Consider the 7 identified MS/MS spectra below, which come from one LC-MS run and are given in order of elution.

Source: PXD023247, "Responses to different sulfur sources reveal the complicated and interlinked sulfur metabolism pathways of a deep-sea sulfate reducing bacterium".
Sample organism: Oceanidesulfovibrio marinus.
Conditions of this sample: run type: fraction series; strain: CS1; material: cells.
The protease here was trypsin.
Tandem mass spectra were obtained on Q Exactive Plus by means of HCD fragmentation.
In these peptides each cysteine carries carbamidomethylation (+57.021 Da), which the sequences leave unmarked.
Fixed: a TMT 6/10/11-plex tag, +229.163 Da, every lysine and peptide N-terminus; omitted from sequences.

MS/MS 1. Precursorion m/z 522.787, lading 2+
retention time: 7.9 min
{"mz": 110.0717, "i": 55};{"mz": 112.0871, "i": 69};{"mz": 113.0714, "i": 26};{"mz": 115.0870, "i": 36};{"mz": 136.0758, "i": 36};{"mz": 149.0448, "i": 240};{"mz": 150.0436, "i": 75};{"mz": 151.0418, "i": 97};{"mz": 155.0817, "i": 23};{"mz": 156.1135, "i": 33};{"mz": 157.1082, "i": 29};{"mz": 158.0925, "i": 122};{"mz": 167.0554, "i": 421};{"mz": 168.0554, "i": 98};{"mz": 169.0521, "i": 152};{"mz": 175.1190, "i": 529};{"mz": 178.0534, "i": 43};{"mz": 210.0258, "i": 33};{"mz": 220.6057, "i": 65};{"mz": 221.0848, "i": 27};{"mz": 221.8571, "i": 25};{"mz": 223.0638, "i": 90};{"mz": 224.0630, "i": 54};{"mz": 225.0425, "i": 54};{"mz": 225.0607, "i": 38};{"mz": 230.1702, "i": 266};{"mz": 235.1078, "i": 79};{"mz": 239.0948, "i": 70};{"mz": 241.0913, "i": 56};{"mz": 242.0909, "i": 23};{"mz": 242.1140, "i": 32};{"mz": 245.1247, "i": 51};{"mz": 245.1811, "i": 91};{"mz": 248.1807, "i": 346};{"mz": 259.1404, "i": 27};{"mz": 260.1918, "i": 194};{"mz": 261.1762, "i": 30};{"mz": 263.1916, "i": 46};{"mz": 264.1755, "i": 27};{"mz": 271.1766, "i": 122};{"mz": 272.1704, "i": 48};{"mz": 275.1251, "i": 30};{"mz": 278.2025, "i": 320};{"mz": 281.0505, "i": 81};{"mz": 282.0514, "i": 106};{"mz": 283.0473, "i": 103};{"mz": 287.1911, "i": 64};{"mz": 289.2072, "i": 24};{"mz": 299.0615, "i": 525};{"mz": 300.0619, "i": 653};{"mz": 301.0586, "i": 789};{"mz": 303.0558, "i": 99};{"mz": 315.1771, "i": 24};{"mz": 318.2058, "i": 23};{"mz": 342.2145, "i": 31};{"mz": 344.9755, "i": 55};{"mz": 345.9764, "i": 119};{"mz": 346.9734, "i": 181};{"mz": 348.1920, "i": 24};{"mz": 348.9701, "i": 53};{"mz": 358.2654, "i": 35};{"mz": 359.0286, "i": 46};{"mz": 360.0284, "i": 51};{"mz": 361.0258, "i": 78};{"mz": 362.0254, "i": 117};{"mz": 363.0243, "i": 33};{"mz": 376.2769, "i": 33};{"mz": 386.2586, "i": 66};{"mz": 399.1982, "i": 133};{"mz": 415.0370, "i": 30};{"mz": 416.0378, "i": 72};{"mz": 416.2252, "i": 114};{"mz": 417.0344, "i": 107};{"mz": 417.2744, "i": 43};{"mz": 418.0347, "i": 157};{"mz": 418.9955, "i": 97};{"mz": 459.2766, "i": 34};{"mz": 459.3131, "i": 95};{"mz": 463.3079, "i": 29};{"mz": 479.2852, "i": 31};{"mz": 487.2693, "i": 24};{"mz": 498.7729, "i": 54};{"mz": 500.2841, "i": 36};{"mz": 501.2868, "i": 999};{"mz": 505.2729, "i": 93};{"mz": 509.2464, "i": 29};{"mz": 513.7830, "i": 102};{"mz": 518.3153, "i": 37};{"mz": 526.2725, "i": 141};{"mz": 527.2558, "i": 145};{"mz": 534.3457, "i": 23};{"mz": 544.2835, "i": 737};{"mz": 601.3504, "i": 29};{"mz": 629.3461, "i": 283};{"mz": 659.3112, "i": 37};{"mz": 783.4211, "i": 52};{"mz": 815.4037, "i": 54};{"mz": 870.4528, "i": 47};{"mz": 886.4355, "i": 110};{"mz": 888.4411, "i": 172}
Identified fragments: 501.2868 (b3); 544.2835 (y5); 175.1190 (y1); 629.3461 (b4); 230.1702 (cleaved tag); 527.2558 (y5-NH3); 526.2725 (y5-H2O); 399.1982 (y4-NH3); 158.0925 (y1-NH3); 416.2252 (y4); 513.7830 (p-H2O++); 112.0871 (R-NH3 immonium); 386.2586 (b2); 287.1911 (b1); 783.4211 (b6); 245.1247 (y2-NH3); 870.4528 (b7); 659.3112 (y6); 358.2654 (a2); 242.1140 (internal-PGS); 157.1082 (y1-H2O); 601.3504 (a4)
Rank 1: GVDQPGSR
Reliability: 99%
PTMs: only the fixed ones
Formula: C40[13C]4H74N13[15N]O15
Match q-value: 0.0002

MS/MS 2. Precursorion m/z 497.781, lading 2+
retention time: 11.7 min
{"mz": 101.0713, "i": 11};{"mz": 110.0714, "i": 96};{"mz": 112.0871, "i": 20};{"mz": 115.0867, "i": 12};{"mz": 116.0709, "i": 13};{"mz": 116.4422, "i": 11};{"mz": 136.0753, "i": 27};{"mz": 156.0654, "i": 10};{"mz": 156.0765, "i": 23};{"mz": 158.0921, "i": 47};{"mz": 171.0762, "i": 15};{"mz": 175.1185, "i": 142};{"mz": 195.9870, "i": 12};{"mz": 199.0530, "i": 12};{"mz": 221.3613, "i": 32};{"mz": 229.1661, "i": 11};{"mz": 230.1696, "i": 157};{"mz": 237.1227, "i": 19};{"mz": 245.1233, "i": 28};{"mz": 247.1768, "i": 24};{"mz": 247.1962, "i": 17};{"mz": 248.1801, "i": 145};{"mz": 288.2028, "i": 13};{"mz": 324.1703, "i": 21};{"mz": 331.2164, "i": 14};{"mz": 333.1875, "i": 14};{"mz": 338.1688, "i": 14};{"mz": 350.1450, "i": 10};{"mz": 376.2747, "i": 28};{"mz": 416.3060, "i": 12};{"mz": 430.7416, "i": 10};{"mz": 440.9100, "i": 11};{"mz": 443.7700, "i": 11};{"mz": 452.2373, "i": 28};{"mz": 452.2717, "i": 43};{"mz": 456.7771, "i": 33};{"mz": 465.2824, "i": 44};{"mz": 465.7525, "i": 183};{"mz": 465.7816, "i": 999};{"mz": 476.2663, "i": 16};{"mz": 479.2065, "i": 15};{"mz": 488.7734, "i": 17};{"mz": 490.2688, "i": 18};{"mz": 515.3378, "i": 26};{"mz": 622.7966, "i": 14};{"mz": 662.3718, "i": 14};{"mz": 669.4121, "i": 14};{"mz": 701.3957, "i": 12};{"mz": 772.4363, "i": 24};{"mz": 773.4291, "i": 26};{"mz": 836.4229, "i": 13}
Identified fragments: 465.7816 (p-CH4SO++); 230.1696 (cleaved tag); 175.1185 (y1); 158.0921 (y1-NH3); 245.1233 (y2-NH3); 515.3378 (b3); 112.0871 (R-NH3 immonium); 488.7734 (p-H2O++); 331.2164 (b1); 669.4121 (b5-CH4SO); 662.3718 (b4); 333.1875 (y3); 416.3060 (a2)
Rank 1: TLAM(ox)ASR
Reliability: 90%
PTMs: oxidation on M4
Formula: C38[13C]4H76N11[15N]O13S
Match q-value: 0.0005

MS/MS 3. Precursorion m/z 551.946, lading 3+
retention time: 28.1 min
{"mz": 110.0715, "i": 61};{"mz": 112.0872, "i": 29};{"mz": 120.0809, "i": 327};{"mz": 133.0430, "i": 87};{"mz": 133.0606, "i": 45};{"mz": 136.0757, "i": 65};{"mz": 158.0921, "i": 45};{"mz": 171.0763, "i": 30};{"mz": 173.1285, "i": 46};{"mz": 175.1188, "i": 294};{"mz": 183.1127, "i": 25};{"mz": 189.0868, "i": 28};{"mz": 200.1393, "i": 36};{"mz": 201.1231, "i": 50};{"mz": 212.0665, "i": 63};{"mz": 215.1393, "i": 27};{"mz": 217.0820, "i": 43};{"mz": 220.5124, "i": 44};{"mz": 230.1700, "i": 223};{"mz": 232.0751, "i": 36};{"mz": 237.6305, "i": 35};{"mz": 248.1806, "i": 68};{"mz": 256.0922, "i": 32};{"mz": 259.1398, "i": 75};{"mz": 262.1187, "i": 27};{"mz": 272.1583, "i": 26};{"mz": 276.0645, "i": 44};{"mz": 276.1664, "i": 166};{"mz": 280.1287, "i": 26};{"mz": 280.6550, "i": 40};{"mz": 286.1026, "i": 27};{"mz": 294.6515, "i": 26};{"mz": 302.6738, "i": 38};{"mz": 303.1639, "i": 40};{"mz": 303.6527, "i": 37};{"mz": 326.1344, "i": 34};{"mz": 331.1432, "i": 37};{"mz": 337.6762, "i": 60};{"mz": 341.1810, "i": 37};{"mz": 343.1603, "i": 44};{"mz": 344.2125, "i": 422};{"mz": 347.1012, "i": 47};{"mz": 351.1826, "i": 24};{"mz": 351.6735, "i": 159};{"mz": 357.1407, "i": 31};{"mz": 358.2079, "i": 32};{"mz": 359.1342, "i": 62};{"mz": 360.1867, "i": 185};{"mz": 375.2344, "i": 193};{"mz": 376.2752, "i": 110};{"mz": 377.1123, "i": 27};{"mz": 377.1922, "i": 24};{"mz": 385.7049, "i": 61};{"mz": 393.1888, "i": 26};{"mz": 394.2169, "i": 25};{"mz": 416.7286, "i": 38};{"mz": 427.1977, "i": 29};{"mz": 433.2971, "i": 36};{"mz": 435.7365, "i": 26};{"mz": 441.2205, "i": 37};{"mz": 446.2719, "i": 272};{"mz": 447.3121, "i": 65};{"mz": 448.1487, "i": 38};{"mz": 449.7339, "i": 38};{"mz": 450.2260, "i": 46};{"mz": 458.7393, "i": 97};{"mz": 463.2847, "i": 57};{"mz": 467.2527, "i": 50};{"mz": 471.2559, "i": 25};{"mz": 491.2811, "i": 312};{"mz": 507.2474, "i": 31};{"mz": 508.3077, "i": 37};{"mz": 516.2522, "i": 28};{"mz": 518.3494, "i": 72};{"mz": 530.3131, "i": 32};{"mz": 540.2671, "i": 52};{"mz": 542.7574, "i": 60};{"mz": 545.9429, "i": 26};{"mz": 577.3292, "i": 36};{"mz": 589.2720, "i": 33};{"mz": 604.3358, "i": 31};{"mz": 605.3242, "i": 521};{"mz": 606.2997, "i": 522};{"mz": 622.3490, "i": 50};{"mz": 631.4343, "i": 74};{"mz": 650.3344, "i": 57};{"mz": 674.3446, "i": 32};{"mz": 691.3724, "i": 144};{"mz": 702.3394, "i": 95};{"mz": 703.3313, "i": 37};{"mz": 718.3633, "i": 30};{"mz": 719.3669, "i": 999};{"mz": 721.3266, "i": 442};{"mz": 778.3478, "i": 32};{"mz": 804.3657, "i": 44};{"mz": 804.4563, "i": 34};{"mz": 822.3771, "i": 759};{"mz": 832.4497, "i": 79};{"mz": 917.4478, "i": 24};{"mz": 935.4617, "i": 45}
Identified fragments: 719.3669 (b4); 822.3771 (y7); 606.2997 (y5); 605.3242 (b3); 721.3266 (y6); 344.2125 (b1); 120.0809 (F immonium); 491.2811 (b2); 175.1188 (y1); 446.2719 (y4); 230.1700 (cleaved tag); 375.2344 (y3); 276.1664 (y2); 691.3724 (a4); 702.3394 (b4-NH3); 133.0430 (C(cam) immonium); 832.4497 (b5); 259.1398 (y2-NH3); 463.2847 (a2); 201.1231 (internal-VT); 347.1012 (internal-DCA); 173.1285 (internal-VT-CO); 935.4617 (y8); 158.0921 (y1-NH3); 804.3657 (y7-H2O); 276.0645 (internal-DC); 217.0820 (internal-TD); 448.1487 (internal-TDCA); 331.1432 (internal-CAV); 303.6527 (y5++); 232.0751 (internal-CA); 577.3292 (a3); 804.4563 (a5); 589.2720 (y5-NH3); 358.2079 (y3-NH3); 112.0872 (R-NH3 immonium); 516.2522 (y9-H2O++); 189.0868 (internal-TD-CO); 262.1187 (internal-FN); 377.1123 (internal-TDC); 215.1393 (internal-LT); 545.9429 (p-H2O+++); 294.6515 (y5-H2O++); 272.1583 (internal-AVT); 183.1127 (internal-VT-H2O); 917.4478 (y8-H2O)
Rank 1: NFNNLTDCAVTR
Reliability: 99%
PTMs: only the fixed ones
Formula: C66[13C]4H113N20[15N]O23S
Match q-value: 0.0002

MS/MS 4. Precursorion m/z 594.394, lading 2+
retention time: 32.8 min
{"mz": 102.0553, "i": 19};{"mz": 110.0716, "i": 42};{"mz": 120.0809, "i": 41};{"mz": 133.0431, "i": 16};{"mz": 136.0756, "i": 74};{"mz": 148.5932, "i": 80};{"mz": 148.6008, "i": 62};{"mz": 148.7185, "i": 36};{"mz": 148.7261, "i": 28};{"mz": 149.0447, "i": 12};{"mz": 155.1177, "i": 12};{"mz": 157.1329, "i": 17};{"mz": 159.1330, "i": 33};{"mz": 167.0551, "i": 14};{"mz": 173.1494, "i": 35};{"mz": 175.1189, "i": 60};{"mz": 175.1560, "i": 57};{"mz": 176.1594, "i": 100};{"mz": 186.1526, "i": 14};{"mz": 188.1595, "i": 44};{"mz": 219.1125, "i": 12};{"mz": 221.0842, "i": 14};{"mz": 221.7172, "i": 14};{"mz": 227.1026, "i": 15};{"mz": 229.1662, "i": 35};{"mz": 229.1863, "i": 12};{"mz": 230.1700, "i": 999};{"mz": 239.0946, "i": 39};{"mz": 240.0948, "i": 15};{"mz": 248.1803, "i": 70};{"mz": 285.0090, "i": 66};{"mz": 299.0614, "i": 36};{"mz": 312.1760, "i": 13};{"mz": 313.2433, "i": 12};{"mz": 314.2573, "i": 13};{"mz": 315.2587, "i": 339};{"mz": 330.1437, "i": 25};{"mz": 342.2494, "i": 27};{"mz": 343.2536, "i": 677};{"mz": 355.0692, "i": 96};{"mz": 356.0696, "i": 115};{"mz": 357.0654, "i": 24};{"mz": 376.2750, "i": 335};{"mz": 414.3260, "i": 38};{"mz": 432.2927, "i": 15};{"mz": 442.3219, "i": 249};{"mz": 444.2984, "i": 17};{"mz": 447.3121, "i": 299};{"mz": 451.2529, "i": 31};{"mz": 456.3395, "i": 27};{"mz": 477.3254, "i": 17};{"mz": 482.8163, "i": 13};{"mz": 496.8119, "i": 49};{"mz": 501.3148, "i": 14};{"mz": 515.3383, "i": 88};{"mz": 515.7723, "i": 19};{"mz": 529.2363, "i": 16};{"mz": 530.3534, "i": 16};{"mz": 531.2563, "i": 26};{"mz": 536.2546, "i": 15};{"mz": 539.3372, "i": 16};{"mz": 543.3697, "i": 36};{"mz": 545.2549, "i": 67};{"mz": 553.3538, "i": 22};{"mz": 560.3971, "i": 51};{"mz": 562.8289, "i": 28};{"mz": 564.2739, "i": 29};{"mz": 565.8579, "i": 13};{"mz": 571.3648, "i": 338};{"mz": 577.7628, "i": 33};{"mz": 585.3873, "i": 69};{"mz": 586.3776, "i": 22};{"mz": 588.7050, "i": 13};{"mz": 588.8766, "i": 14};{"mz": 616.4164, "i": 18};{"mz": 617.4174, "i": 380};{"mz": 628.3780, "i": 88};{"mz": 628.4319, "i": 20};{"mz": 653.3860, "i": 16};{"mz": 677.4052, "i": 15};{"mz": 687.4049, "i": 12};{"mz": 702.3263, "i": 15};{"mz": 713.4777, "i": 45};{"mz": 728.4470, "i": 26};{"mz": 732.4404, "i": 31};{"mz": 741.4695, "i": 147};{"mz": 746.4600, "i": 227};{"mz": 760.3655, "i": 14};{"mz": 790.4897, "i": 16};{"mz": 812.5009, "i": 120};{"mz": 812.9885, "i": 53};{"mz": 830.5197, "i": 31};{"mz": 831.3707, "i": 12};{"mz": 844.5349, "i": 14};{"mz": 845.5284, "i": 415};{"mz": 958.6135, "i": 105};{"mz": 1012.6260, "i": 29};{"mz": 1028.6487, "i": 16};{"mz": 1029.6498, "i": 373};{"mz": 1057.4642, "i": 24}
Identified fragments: 230.1700 (cleaved tag); 343.2536 (b1); 845.5284 (y6); 617.4174 (y4); 315.2587 (a1); 571.3648 (b3); 376.2750 (y1); 447.3121 (y2); 442.3219 (b2); 746.4600 (y5); 741.4695 (b5); 812.5009 (b6); 585.3873 (p-H2O++); 560.3971 (y3); 713.4777 (a5); 414.3260 (a2); 543.3697 (a3); 728.4470 (y5-H2O); 553.3538 (b3-H2O); 102.0553 (E immonium)
Rank 1: IVEGIAK
Reliability: 99%
PTMs: only the fixed ones
Formula: C49[13C]8H100N10[15N]2O14
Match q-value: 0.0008
Probable second peptide in the scan: TLAIPPEEGFGEHR/3 at m/z 594.65, with 175.1189 (y1); 312.1760 (y2); 444.2984 (b2); 515.3383 (b3); 702.3263 (y6); 831.3707 (y7); 1057.4642 (y9)

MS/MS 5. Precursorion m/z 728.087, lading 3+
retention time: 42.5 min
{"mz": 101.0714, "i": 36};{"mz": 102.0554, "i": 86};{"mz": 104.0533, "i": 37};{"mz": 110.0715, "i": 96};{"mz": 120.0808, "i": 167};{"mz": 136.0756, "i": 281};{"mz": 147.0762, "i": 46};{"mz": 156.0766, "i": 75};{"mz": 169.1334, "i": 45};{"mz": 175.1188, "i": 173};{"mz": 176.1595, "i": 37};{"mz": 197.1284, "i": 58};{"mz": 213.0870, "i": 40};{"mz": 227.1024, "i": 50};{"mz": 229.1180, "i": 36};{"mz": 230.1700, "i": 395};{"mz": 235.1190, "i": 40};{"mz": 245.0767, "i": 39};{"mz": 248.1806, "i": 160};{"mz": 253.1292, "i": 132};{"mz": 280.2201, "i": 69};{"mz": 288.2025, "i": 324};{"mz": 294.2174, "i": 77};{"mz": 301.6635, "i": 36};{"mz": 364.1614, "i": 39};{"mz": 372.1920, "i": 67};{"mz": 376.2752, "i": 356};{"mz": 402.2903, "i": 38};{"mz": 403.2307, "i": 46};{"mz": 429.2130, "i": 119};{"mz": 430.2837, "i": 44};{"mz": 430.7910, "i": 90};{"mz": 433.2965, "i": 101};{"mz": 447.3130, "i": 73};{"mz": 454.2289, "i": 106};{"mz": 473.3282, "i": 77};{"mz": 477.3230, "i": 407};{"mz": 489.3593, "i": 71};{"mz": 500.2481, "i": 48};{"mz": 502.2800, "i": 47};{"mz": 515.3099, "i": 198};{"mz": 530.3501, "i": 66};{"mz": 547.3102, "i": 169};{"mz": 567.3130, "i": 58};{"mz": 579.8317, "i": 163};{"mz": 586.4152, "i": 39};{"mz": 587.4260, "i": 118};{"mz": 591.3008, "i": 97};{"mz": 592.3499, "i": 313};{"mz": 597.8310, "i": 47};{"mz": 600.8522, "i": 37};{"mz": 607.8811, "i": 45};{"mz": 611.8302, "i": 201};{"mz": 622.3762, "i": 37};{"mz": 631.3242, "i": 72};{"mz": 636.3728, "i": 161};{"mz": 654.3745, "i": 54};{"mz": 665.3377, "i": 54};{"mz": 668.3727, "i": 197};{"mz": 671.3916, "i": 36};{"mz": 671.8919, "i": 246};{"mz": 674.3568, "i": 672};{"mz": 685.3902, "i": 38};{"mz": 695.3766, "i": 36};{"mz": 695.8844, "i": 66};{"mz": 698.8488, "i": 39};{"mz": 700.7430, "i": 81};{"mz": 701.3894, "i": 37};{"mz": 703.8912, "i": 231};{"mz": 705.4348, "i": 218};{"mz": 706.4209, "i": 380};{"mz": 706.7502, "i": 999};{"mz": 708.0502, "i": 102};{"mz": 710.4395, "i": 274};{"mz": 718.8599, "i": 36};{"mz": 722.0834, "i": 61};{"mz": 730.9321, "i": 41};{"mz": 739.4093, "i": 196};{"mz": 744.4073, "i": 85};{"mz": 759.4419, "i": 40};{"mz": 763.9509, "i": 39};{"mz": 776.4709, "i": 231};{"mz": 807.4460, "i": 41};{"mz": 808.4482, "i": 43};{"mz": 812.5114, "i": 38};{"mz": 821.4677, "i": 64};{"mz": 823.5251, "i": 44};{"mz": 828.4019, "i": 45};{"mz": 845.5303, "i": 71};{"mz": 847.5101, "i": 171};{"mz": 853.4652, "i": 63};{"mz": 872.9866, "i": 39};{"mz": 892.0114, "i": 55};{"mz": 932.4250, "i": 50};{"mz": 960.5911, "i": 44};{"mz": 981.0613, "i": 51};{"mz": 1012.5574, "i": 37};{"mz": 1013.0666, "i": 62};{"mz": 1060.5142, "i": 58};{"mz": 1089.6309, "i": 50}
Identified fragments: 706.7502 (p-CH4SO+++); 477.3230 (y2); 230.1700 (cleaved tag); 376.2752 (y1); 592.3499 (y3); 703.8912 (b8++); 776.4709 (y5); 705.4348 (y4); 611.8302 (b6++); 668.3727 (b7++); 739.4093 (b9++); 847.5101 (y6); 547.3102 (b5++); 120.0808 (F immonium); 587.4260 (b1); 102.0554 (E immonium); 294.2174 (b1++); 853.4652 (b11++); 722.0834 (p-H2O+++); 1089.6309 (y8); 960.5911 (y7); 759.4419 (y5-NH3); 104.0533 (M immonium); 695.3766 (b8-NH3++)
Rank 1: KPM(ox)FDELAALDTK
Reliability: 99%
PTMs: oxidation on M3
Formula: C90[13C]12H167N18[15N]3O28S
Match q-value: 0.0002

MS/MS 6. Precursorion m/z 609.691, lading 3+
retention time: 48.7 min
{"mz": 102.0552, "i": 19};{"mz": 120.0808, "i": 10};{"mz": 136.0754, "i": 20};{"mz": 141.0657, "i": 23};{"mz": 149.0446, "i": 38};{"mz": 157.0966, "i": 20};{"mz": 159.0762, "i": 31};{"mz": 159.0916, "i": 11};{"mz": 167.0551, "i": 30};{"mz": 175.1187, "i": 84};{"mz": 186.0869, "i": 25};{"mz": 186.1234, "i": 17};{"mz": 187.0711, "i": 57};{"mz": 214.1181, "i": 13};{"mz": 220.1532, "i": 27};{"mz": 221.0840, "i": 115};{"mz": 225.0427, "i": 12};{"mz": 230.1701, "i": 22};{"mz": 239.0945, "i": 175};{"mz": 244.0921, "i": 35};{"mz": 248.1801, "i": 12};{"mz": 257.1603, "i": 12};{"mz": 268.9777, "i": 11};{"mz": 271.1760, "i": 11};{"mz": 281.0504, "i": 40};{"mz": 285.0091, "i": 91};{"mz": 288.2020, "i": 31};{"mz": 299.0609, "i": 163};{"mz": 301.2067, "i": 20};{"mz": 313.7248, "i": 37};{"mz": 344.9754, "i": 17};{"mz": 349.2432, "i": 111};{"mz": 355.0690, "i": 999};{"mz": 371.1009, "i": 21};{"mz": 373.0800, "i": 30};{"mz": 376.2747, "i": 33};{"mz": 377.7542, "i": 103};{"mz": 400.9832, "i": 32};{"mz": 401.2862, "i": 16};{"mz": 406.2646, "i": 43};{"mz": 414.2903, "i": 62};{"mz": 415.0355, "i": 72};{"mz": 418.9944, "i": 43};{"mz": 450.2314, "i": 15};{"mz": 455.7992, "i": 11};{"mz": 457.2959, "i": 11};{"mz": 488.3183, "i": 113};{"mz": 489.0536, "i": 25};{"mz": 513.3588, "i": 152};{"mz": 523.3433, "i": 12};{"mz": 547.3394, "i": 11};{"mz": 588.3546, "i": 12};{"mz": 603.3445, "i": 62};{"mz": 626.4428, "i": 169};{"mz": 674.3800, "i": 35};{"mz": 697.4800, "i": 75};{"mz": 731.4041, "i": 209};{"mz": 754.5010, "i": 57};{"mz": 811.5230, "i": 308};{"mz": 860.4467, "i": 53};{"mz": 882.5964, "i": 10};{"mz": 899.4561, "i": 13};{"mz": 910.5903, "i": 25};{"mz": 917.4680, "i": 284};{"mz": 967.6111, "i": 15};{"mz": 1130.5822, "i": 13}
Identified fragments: 811.5230 (b7); 917.4680 (y9); 731.4041 (y7); 626.4428 (b4); 513.3588 (b3); 488.3183 (y4); 175.1187 (y1); 697.4800 (b5); 414.2903 (b2); 603.3445 (y5); 187.0711 (internal-GE); 754.5010 (b6); 860.4467 (y8); 244.0921 (internal-GEG); 674.3800 (y6); 159.0762 (internal-GE-CO); 288.2020 (y2); 186.0869 (internal-AGG); 910.5903 (b8); 230.1701 (cleaved tag); 157.0966 (internal-GV); 301.2067 (b1); 102.0552 (E immonium); 401.2862 (y3); 967.6111 (b9); 450.2314 (y9-H2O++); 899.4561 (y9-H2O); 1130.5822 (y12); 214.1181 (internal-GGV); 271.1760 (y2-NH3); 882.5964 (a8)
Rank 1: AIVLAGGVGEGADSLLR
Reliability: 99%
PTMs: only the fixed ones
Formula: C77[13C]4H140N21[15N]O25
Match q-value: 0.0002

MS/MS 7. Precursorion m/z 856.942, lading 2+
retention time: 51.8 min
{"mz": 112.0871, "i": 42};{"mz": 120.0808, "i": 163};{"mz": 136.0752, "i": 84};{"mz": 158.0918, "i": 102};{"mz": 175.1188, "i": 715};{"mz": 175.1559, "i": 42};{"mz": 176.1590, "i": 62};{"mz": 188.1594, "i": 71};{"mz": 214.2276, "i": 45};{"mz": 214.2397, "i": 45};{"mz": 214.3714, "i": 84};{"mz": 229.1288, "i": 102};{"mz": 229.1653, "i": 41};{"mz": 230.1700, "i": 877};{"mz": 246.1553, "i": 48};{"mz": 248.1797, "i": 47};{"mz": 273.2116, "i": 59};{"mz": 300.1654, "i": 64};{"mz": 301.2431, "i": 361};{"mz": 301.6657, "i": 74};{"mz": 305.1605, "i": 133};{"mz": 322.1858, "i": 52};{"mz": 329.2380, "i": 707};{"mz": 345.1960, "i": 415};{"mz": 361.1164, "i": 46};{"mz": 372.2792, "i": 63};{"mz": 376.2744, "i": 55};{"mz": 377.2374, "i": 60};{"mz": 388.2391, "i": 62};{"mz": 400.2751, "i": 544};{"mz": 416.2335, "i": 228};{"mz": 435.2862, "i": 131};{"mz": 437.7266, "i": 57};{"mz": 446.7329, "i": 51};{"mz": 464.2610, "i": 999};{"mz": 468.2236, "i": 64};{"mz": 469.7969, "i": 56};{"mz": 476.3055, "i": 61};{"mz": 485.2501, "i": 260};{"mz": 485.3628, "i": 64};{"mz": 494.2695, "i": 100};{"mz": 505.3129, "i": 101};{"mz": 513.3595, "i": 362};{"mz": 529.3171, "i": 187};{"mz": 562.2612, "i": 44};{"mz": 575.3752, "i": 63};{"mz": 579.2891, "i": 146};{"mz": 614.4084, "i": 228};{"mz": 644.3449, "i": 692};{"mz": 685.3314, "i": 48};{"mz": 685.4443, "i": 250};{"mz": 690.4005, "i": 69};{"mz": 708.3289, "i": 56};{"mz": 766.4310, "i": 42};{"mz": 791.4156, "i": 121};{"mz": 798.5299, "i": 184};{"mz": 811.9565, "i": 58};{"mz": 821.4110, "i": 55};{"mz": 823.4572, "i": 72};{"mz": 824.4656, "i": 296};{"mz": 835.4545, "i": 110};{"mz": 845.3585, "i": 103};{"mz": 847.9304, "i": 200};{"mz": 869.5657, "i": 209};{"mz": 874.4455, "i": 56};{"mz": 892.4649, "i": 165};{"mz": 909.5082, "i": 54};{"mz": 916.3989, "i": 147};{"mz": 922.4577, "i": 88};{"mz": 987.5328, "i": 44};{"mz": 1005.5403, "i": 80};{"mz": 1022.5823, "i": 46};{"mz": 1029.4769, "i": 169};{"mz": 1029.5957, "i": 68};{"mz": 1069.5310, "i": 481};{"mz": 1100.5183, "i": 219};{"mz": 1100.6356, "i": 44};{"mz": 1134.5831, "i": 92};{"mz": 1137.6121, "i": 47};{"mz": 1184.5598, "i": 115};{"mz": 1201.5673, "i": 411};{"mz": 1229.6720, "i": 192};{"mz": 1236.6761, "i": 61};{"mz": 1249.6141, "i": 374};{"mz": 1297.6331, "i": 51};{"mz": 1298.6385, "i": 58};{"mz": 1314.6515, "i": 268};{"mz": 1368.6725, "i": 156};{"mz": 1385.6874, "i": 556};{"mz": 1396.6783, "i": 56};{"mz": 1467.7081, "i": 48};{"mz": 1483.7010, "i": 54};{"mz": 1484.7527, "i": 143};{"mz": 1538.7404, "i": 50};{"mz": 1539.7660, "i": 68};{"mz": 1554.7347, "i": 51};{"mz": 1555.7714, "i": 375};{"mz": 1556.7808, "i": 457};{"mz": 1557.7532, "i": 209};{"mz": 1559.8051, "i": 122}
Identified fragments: 464.2610 (y4); 230.1700 (cleaved tag); 175.1188 (y1); 644.3449 (b4); 1069.5310 (y9); 345.1960 (b1); 1249.6141 (b9); 416.2335 (b2); 847.9304 (p-H2O++); 529.3171 (b3); 892.4649 (b6); 120.0808 (F immonium); 1368.6725 (y12); 579.2891 (y5); 791.4156 (b5); 1184.5598 (y10); 158.0918 (y1-NH3); 229.1288 (y2-NH3); 1134.5831 (b8); 922.4577 (y8); 1005.5403 (b7); 300.1654 (y3-NH3); 388.2391 (a2); 1298.6385 (y11 isotope); 1396.6783 (b10); 708.3289 (y6); 874.4455 (b6-H2O); 821.4110 (y7); 1297.6331 (y11); 1538.7404 (b12); 246.1553 (y2); 1467.7081 (b11); 562.2612 (y5-NH3); 987.5328 (b7-H2O); 112.0871 (R-NH3 immonium)
Rank 1: DALDFTIEDFAAR
Reliability: 99%
PTMs: only the fixed ones
Formula: C74[13C]4H118N17[15N]O25
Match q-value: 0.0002
Probable second peptide in the scan: VALTALACAEYFR/2 at m/z 857.47, with 322.1858 (y2); 400.2751 (b2); 485.2501 (y3); 513.3595 (b3); 614.4084 (b4); 685.3314 (y5); 685.4443 (b5); 798.5299 (b6); 845.3585 (y6); 869.5657 (b7); 916.3989 (y7); 1029.4769 (y8); 1029.5957 (b8); 1100.5183 (y9); 1100.6356 (b9); 1201.5673 (y10); 1229.6720 (b10); 1314.6515 (y11); 1385.6874 (y12)